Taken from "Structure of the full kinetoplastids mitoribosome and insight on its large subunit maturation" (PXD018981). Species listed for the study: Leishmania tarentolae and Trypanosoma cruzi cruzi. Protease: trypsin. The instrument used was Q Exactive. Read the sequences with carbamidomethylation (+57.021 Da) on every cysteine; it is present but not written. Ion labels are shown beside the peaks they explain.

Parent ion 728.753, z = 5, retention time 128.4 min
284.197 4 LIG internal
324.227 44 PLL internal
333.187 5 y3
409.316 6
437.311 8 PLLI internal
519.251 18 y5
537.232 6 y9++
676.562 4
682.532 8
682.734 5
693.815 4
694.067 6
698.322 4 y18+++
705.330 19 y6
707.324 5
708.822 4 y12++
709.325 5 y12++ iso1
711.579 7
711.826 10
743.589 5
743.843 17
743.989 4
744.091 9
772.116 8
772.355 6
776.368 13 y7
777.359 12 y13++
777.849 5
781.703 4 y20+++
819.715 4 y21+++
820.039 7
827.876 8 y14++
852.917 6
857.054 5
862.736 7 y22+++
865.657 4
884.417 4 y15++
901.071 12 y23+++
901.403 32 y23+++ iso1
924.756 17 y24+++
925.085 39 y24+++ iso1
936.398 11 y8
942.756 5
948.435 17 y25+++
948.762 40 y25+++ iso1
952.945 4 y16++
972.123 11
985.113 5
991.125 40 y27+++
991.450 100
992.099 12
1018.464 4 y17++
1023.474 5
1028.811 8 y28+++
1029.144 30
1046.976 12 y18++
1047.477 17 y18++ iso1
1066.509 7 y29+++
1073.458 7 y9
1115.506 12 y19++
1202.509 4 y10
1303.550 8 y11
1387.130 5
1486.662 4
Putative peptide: TMPLLIGAAADENLHGMHLTHLTEHCAWGESAR
Chance of being right: 99%
Also possible: none in contention
Theoretical neutral mass: 3638.7181 Da
Intensity explained: 60%
Measured neutral mass: 3638.729 Da
Order not shown by the fragments: T1-L4, G7-A8, G29-E30, S31-R33